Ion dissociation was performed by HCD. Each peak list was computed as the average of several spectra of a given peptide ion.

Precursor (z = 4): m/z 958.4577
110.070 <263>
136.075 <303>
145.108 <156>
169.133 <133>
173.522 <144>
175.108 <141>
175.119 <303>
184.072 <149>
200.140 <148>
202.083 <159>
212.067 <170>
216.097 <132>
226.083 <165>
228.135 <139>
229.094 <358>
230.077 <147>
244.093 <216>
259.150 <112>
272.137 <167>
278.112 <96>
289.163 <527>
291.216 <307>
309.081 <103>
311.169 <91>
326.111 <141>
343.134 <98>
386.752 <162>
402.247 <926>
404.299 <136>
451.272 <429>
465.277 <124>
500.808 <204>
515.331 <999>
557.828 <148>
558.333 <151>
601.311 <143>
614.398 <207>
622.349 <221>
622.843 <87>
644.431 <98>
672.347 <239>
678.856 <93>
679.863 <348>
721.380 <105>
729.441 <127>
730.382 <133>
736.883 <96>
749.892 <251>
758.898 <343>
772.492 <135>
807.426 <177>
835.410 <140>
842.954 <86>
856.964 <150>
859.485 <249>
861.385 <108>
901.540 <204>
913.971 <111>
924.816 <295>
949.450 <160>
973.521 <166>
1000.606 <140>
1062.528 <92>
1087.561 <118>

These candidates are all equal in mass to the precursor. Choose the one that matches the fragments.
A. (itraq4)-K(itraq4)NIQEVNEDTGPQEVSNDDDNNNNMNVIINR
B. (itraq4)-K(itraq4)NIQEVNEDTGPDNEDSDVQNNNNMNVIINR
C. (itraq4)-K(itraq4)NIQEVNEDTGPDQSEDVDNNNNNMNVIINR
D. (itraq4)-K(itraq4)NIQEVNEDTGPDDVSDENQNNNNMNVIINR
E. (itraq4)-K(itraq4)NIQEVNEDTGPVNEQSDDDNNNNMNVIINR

E fits best. Ion types: b and y; matched: 22 for A, 22 for B, 22 for C, 22 for D and 24 for E.

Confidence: 99%
Peak assignments: y1 at 175.12; y2 at 289.16; y3 at 402.25; y4 at 515.33; y5 at 614.40; y7 at 859.49; y8 at 973.52; y9 at 1087.56; y10++ at 601.31; b3 at 644.43; b4 at 772.49; b4++ at 386.75; b5 at 901.54; b5++ at 451.27; b6 at 1000.61; b6++ at 500.81; b7++ at 557.83; b8++ at 622.35; b9++ at 679.86; b10++ at 730.38; b11++ at 758.90; b12++ at 807.43; b13++ at 856.96; b14++ at 913.97; y2-NH3 at 272.14; b10-H2O++ at 721.38; b11-H2O++ at 749.89; NI-CO internal at 200.14; DN-CO internal at 202.08; QS internal at 216.10; NE-H2O internal at 226.08; NI internal at 228.14; NN internal at 229.09; DN internal at 230.08; NE internal at 244.09; PVN internal at 311.17; NNN internal at 343.13; tag ion at 145.11; b7++ iso1 at 558.33; b8++ iso1 at 622.84